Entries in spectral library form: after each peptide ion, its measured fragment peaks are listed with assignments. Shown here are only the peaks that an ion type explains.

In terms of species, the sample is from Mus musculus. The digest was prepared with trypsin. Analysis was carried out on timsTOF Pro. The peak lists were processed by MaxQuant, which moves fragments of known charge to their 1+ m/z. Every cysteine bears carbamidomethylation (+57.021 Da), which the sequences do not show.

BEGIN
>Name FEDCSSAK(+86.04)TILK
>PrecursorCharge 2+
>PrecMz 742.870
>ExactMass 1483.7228
|| m/z || Rel. Int. || assignment ||
|| 933.565 || 999 || y8 ||
|| 1208.619 || 777 || y10 ||
|| 688.459 || 367 || y5 ||
|| 474.329 || 336 || y4 ||
|| 1093.588 || 305 || y9 ||
|| 277.117 || 299 || b2 ||
|| 733.862 || 295 || precursor-18^2+ ||
|| 846.523 || 281 || y7 ||
|| 552.176 || 263 || b4 ||
|| 639.214 || 217 || b5 ||
|| 249.124 || 177 || a2 ||
|| 392.147 || 162 || b3 ||
|| 1337.674 || 149 || y11 ||
|| 524.184 || 133 || a4 ||
END
Estimated confidence: highly likely